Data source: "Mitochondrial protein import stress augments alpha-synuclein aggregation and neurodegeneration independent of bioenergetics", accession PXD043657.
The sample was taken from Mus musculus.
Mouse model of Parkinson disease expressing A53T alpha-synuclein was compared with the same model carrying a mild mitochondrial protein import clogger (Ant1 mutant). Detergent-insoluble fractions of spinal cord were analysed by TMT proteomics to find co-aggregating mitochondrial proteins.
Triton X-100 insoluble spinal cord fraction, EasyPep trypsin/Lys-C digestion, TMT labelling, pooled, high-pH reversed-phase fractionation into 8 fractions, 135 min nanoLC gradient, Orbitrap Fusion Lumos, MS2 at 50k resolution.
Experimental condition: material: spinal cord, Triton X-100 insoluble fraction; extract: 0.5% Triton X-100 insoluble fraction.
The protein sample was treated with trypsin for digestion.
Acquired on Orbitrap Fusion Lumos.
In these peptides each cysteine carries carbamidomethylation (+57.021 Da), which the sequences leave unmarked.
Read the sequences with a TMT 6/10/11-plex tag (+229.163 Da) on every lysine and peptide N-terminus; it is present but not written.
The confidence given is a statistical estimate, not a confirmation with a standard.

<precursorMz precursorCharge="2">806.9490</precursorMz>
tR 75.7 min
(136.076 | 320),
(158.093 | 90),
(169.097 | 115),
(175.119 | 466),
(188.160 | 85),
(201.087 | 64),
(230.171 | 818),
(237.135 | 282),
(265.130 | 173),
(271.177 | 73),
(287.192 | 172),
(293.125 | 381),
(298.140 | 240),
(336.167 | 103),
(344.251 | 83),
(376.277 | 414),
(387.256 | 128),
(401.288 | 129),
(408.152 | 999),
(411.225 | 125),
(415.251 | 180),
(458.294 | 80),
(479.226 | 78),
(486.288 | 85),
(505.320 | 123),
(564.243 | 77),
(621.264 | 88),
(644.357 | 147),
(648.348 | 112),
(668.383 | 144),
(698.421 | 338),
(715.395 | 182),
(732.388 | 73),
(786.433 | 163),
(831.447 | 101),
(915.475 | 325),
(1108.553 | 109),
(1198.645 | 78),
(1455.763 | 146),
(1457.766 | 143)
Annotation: 158.093 y1-NH3 | 175.119 y1 | 230.171 tag ion | 271.177 y2-NH3 | 287.192 b1 | 298.140 AEP internal | 387.256 a2 | 401.288 y3 | 411.225 PAEL internal | 415.251 b2 | 458.294 a3 | 486.288 b3 | 644.357 b5 | 698.421 y6 | 715.395 b6 | 786.433 b7 | 915.475 b8 | 1198.645 y12
Top hit: GQAGTAAEPAELIR [99%]
Elemental formula: C66[13C]4H118N19[15N]O23
Monoisotopic mass: 1611.8783 Da
Error: +3.2 ppm
Share of listed intensity explained: 48%
Bond coverage: 9 of 13
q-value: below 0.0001
Protein match: Tetratricopeptide repeat protein 9A (Ttc9, Q3V038)
Protein positions: 41-54
Taxon: Mus musculus
Measured neutral mass: 1611.883 Da
Order not shown by the fragments: G4-T5, P9-E11